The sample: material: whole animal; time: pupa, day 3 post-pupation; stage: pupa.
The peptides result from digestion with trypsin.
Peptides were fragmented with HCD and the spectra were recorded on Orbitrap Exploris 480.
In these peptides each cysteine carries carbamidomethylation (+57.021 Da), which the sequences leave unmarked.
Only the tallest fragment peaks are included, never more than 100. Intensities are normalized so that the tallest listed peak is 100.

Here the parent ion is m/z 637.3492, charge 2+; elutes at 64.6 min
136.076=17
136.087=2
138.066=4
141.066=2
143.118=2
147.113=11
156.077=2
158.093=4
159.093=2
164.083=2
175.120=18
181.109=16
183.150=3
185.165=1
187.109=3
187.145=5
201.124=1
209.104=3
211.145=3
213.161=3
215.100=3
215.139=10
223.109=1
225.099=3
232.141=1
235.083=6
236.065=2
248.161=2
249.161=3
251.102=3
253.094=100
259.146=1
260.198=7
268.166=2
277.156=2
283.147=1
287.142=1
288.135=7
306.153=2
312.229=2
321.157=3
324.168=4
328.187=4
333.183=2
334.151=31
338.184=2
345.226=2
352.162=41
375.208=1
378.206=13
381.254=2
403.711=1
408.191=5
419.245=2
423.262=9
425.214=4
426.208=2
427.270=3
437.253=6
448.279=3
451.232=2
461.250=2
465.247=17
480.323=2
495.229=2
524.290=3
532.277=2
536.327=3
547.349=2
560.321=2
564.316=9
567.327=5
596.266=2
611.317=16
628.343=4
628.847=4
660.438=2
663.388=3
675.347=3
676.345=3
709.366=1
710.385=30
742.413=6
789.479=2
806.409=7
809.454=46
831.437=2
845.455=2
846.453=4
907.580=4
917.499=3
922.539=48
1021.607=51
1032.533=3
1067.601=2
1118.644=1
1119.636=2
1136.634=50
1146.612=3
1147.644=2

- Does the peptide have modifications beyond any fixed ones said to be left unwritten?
  None to report.

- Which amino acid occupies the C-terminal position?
  Arginine (R).

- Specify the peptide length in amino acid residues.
  It has 11 residues.

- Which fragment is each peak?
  [(175.120, "y1"), (338.184, "y2"), (425.214, "y3"), (611.317, "y5"), (710.385, "y6"), (809.454, "y7"), (922.539, "y8"), (1021.607, "y9"), (1136.634, "y10"), (253.094, "b2"), (352.162, "b3"), (465.247, "b4"), (564.316, "b5"), (663.388, "b6"), (158.093, "y1-NH3"), (321.157, "y2-NH3"), (408.191, "y3-NH3"), (235.083, "b2-H2O"), (334.151, "b3-H2O"), (225.099, "a2"), (324.168, "a3"), (437.253, "a4"), (628.343, "parent-H2O++"), (185.165, "internal VI-CO"), (187.109, "internal VS"), (213.161, "internal VI"), (223.109, "internal SY-CO"), (251.102, "internal SY"), (312.229, "internal VIV"), (328.187, "internal DVI"), (136.076, "imm Y"), (628.847, "parent-H2O++ M+1")]

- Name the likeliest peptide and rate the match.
  HDVIVVSVSYR (very strong, 99%)

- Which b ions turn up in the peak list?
  b2, b3, b4, b5 and b6.

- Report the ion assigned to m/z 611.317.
  The peak at m/z 611.317 belongs to y5, i.e. the last 5 residues (SVSYR), charge 1+.

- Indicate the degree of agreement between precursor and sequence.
  The error is +1.0 ppm relative to the theoretical m/z of 637.3486.

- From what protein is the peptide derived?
  Carboxylic ester hydrolase (101740845, A0A8R2AIW5), residues 140 to 150 (other genes whose proteins hold it: 1).